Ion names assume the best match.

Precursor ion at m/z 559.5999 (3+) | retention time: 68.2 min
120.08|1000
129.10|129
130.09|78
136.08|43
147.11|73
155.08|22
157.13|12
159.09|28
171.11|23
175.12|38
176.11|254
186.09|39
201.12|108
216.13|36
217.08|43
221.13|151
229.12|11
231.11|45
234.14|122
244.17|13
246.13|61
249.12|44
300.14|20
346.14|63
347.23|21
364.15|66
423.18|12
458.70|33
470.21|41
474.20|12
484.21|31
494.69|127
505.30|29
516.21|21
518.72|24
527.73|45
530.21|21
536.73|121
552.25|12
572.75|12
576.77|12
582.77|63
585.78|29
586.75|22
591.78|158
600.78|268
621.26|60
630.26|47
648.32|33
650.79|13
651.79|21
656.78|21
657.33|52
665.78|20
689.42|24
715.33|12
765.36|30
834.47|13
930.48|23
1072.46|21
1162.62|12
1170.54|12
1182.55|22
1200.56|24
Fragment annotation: y1 +K at 147.11 | y2 +S at 234.14 | y3 +I at 347.23 | y5 +SA at 505.30 | y7 +AL at 689.42 | y11^2+ at 552.25 | y12 +P at 1200.56 | y12^2+ at 600.78 | y13^2+ +I at 657.33 | y15^2+ +TD at 765.36 | b2 +FT at 249.12 | b3 +D at 364.15 | y1-H2O at 129.10 | y1-NH3 at 130.09 | y2-H2O at 216.13 | y4-NH3^2+ at 201.12 | y12-H2O at 1182.55 | y12-H2O^2+ at 591.78 | y13-H2O^2+ at 648.32 | b2-H2O at 231.11 | b3-H2O at 346.14 | a2 at 221.13 | int. PG at 155.08 | int. TD at 217.08 | int. DI at 229.12 | Imm-F at 120.08
First choice: FTDIPGGFDALSAISK plus a calcium ion in place of two protons (+37.947 Da), site not determined
Confidence: 0.90
Species: Phaeodactylum tricornutum; Measured neutral mass: 1675.778 Da

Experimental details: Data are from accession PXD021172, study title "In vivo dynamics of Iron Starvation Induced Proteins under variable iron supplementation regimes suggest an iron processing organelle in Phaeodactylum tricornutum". The sample analysed here came from Phaeodactylum tricornutum. The sample: material: cells. The protease used was trypsin. Run on Q Exactive Plus.